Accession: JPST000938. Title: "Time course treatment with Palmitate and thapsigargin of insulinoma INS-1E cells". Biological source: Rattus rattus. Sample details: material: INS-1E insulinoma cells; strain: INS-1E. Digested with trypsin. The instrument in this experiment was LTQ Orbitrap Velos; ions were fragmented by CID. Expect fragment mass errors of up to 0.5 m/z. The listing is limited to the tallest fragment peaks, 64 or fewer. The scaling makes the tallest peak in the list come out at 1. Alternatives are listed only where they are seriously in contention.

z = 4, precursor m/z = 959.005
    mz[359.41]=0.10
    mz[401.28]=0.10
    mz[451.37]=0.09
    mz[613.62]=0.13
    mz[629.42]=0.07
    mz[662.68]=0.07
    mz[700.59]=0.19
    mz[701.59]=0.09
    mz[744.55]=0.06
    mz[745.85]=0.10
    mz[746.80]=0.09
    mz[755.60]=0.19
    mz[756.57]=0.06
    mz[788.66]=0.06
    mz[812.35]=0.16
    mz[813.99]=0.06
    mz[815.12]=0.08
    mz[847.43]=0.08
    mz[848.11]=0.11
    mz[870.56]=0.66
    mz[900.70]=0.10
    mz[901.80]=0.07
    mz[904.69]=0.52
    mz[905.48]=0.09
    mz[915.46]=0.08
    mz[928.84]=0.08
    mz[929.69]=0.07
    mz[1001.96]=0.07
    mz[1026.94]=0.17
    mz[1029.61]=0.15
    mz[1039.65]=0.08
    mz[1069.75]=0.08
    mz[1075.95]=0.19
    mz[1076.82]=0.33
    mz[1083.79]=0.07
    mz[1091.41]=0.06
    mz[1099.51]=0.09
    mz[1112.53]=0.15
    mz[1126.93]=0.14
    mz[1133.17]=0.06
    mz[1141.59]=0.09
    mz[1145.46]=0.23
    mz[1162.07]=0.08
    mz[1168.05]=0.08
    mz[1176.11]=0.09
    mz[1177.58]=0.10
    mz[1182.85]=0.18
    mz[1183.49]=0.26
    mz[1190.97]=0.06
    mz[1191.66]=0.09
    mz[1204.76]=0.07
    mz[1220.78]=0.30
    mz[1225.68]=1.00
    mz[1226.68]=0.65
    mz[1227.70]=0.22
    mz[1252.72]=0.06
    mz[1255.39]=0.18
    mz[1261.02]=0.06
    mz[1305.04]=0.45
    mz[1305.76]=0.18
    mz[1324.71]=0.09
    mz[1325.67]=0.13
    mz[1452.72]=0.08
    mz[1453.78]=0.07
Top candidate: (+304.21)-QGC(+57.02)HPFYESVIANPFVTEQVPVESLAEVLLR
ID confidence: confident
Modifications: an iTRAQ 8-plex tag on the N-terminus and carbamidomethylation on C3
Elemental formula: C167[13C]7H270N43[15N]O51S
Monoisotopic mass: 3831.9813 Da
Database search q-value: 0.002
Protein match: NBAS subunit of NRZ tethering complex (Nbas, F1M0U5)
Position in protein: 1503-1533
Stretches of unproven order: Q1-V10, P14-F15, P21-V22, S24-L25, E27-V28, L29-R31
Ion assignments:
401.28	y3
613.62	y11²⁺
629.42	y5
700.59	y6
701.59	y6 M+1
755.60	b10²⁺
812.35	b11²⁺
847.43	b12²⁺
900.70	y8
904.69	b13²⁺
1026.94	b15²⁺
1029.61	y9
1075.95	b16²⁺
1126.93	b17²⁺
1177.58	b7-NH3
1190.97	b18²⁺
1225.68	y11
1226.68	y11 M+1
1255.39	b19²⁺
1305.04	b20²⁺
1324.71	y12
1452.72	y13
1453.78	y13 M+1